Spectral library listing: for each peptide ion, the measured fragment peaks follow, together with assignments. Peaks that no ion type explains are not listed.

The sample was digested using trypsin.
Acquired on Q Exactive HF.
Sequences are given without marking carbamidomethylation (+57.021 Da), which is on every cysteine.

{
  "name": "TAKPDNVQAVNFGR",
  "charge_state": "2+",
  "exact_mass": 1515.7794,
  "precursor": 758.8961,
  "x": [145.097,173.092,175.119,200.139,283.176,301.187,327.130,341.182,398.239,412.216,426.198,493.252,513.266,554.256,592.320,600.293,608.807,663.356,664.344,672.853,750.381,791.414,890.484,1004.526,1119.554,1198.599,1216.605],
  "abundance": [34,19,13,62,18,68,23,26,19,20,28,49,50,19,29,32,581,62,37,238,81,97,53,234,129,56,999],
  "annotation": ["a2","b2","y1","AK internal","b3-H2O","b3","PDN internal","KPD internal","b4","AKPD internal","PDNV internal","y4","b5","PDNVQ internal","y5","y11-NH3^2","y11^2","y6","y12-NH3^2","y12^2","parent-NH3^2","y7","y8","y9","y10","y11-H2O","y11"]
}
Posterior probability: 99%

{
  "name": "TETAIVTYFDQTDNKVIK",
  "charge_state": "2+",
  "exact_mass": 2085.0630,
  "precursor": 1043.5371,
  "x": [129.102,147.113,203.103,231.097,242.186,260.196,286.175,314.134,332.145,359.265,385.171,403.182,488.271,498.255,516.266,597.324,601.401,615.333,698.369,785.909,817.476,928.498,945.537,1060.560,1207.629,1370.695,1453.724,1454.738,1471.740,1570.811],
  "abundance": [999,68,63,106,71,75,92,140,122,57,302,380,85,192,222,90,118,67,67,74,57,94,110,163,282,238,55,56,531,394],
  "annotation": ["y1-H2O","y1","a2","b2","y2-H2O","y2","TAI internal","b3-H2O","b3","y3","b4-H2O","b4","a5","b5-H2O","b5","b6-H2O","y5","b6","b7-H2O","y13^2","y7","y16^2","y8","y9","y10","y11","y12-H2O","y12-H2O 13C","y12","y13"]
}
Posterior probability: 99%